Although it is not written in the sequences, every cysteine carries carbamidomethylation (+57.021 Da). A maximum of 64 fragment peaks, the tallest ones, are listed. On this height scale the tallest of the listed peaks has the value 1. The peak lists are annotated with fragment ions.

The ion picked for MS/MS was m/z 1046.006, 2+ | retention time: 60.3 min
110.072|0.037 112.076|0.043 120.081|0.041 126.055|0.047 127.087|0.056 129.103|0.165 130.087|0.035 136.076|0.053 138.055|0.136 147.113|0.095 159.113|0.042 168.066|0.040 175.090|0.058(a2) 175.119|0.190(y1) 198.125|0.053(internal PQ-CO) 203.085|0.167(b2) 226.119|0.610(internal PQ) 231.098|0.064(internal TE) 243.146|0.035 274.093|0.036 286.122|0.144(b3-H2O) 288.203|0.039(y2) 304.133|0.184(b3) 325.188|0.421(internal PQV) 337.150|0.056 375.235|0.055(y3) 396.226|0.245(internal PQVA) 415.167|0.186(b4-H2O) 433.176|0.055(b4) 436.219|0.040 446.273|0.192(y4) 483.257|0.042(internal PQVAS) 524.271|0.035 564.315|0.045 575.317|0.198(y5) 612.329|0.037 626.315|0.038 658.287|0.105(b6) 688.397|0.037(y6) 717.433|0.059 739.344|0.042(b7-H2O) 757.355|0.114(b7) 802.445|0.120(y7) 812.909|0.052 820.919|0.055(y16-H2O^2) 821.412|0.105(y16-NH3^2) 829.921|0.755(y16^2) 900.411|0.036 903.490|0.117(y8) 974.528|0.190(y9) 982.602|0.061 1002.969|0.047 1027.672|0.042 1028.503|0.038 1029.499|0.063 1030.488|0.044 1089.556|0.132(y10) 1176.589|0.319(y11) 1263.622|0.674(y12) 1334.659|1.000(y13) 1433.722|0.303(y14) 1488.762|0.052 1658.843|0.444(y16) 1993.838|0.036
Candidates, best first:
- AMTEPQVASSDATNIEASIR (99%)
Modified residues: none
Molecular formula: C85H143N25O34S
Calculated monoisotopic mass: 2089.9950 Da
Explained intensity: 82%
Protein: Acyl-CoA dehydrogenase family member 10 (ACAD10, Q6JQN1)
Residues: 793-812
Taxon: Homo sapiens
Stretches of unproven order: A1-M2, P5-Q6

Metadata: In terms of species, the sample is from Homo sapiens. Recorded for this sample: material: kidney tissue; method: LC-MS/MS, Q Exactive HF. Ion dissociation was performed by HCD.